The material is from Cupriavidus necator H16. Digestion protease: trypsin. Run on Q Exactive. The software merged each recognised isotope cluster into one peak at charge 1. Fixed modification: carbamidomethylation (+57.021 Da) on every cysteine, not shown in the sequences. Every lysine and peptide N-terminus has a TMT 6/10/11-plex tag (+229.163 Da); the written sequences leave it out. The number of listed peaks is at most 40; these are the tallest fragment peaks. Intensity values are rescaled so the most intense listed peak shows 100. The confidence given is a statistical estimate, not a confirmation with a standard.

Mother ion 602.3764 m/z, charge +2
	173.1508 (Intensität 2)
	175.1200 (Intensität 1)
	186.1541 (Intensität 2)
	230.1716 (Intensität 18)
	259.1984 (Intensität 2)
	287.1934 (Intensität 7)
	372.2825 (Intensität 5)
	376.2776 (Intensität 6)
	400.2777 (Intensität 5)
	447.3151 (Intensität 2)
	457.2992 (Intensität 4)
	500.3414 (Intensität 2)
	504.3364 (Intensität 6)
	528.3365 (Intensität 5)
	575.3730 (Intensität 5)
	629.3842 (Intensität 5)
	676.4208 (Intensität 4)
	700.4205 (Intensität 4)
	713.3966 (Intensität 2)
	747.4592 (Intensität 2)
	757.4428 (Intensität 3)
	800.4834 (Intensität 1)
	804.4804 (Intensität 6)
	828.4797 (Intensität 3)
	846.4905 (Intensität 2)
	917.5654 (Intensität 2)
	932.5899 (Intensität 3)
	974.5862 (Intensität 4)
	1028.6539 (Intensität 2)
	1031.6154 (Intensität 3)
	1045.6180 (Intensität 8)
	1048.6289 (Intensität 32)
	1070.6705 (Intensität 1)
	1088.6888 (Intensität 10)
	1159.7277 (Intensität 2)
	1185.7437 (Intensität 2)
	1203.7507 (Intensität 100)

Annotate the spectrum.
{"y1": 376.2776, "y2": 447.3151, "y3": 504.3364, "y4": 575.3730, "y5": 676.4208, "y6": 747.4592, "y7": 804.4804, "y8": 917.5654, "b1": 287.1934, "b2": 400.2777, "b3": 457.2992, "b4": 528.3365, "b5": 629.3842, "b6": 700.4205, "b7": 757.4428, "b8": 828.4797, "a1": 259.1984, "a2": 372.2825, "a4": 500.3414, "a8": 800.4834, "precursor": 1203.7507, "intact tag": 230.1716}

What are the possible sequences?
GLGATAGAK [99%]